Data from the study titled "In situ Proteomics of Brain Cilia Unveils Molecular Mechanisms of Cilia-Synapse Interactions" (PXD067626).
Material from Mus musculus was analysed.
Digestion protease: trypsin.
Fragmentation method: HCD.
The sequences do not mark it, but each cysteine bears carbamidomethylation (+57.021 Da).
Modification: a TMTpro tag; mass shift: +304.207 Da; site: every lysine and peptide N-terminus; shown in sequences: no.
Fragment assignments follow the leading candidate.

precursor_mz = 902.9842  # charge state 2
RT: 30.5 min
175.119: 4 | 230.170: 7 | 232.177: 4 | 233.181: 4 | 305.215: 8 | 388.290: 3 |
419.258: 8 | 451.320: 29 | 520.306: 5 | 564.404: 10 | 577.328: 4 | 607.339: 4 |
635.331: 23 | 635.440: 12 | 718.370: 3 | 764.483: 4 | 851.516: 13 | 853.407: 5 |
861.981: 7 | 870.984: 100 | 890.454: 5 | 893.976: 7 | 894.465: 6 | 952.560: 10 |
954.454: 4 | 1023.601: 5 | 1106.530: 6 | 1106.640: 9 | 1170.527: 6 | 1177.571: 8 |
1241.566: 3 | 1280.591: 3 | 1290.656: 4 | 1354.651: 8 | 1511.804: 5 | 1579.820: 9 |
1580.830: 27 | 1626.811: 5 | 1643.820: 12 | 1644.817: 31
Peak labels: 305.215 cleaved tag; 419.258 b1; 451.320 y1; 520.306 b2; 564.404 y2; 607.339 a3; 635.331 b3; 635.440 y3; 718.370 b4-64; 764.483 y4; 851.516 y5; 853.407 b5; 870.984 parent-64^2; 890.454 b6-64; 893.976 parent-18^2; 894.465 parent-17^2; 952.560 y6; 954.454 b6; 1023.601 y7; 1106.530 b8-64; 1106.640 y8-64; 1170.527 b8; 1177.571 b9-64; 1241.566 b9; 1290.656 b10-64; 1354.651 b10
Interpretation: NTDM[+15.9949]ATSEALK
Certainty: secure
Modified residues: oxidation on M4
Calculated mass: 1803.9534 Da
Precursor mass error: +0.3 ppm
From protein: Dynamin-1-like protein (Dnm1l, Q8K1M6)
Taxon: Mus musculus